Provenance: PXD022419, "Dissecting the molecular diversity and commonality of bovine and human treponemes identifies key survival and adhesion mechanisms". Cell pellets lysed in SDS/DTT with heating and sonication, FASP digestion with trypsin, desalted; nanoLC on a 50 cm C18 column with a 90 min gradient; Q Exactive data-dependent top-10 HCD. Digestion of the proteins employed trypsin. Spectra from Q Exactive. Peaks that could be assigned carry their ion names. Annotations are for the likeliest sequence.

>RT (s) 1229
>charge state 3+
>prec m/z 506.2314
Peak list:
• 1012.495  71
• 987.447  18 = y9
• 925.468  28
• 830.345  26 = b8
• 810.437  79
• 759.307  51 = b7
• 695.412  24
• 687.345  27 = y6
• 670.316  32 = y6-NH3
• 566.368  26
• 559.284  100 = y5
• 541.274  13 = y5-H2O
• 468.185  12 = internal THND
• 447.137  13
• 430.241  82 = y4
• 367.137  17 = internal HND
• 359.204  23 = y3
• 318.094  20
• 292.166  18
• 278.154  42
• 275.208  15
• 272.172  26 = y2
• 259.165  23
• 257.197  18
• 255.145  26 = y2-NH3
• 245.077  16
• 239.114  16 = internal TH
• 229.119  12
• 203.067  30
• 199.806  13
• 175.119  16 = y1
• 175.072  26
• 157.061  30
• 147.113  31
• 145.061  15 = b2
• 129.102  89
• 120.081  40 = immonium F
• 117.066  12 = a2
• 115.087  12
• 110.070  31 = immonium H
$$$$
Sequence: SGFTHNDAQEASPR
Estimated probability: 99%
Not ruled out: none
Modifications: none
Elemental formula: C62H93N21O24
Calculated mass: 1515.6702 Da
Precursor error: +1.4 ppm
Intensity explained: 48%
Backbone bonds with an ion: 9 of 13
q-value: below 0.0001
Observed mass: 1515.672 Da
Stretches of unproven order: S1-G2, F3-H5, N6-D7